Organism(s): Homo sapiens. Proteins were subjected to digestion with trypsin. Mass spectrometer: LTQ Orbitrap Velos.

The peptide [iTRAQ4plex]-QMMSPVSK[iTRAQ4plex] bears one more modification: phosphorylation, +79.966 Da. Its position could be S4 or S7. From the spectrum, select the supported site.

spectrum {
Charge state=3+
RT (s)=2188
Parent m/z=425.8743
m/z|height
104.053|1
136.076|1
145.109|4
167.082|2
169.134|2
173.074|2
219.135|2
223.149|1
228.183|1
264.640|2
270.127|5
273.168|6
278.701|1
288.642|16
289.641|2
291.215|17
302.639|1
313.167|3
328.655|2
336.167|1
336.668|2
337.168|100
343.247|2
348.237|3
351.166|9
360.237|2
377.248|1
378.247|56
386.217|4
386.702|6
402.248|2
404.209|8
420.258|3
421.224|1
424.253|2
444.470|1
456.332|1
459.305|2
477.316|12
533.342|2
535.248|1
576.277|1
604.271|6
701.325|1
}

It is on S4, making the peptide [iTRAQ4plex]-QMMS[Phospho]PVSK[iTRAQ4plex]. S4 accounts for y2 at 378.247 and y3 at 477.316, which S7 cannot do.

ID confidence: very high
Ion assignments: y2 = 378.247, y1 = 291.215, y3 = 477.316, b2 = 404.209, b4-H3PO4 = 604.271, b1 = 273.168, whole tag = 145.109, y2-H2O = 360.237, y3-H2O = 459.305, b3 = 535.248, b5-H3PO4 = 701.325, immonium M = 104.053